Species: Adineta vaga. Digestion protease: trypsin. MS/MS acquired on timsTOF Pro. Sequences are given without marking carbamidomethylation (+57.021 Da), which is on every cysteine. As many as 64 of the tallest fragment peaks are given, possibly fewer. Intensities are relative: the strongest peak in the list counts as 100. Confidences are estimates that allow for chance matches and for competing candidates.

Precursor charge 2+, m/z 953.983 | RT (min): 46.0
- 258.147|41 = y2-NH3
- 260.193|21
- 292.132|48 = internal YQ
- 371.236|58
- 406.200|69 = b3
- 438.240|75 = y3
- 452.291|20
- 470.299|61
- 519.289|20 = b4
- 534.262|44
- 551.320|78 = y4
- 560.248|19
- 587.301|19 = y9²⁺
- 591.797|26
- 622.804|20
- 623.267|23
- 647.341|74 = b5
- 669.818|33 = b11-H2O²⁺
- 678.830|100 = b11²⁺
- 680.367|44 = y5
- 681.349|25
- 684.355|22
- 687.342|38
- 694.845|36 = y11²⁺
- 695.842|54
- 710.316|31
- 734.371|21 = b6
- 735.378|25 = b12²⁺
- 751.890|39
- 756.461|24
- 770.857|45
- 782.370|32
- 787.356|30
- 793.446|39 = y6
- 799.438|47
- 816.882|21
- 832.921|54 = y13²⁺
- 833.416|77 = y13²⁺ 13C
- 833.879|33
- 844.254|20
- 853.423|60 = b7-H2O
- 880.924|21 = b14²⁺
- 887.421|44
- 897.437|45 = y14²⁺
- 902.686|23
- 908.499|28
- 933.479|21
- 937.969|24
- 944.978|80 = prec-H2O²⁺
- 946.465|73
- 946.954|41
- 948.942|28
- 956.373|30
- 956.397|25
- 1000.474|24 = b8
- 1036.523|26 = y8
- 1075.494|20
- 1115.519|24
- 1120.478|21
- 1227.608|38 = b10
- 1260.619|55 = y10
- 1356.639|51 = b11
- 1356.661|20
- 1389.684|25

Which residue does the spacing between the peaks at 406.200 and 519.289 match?
The separation is 113.089, consistent with leucine or isoleucine (L/I) at residue mass 113.084.

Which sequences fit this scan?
{"IEYLQSHENIEIYQK": 0.99}

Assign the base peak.
The ion at m/z 678.830 is b11²⁺, corresponding to the first 11 residues (IEYLQSHENIE), charge 2+.

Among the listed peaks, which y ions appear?
y3, y4, y5, y6, y8, y9, y10, y11, y13 and y14.

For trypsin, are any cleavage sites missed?
None were missed.

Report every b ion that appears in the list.
b3, b4, b5, b6, b8, b10, b11, b12 and b14.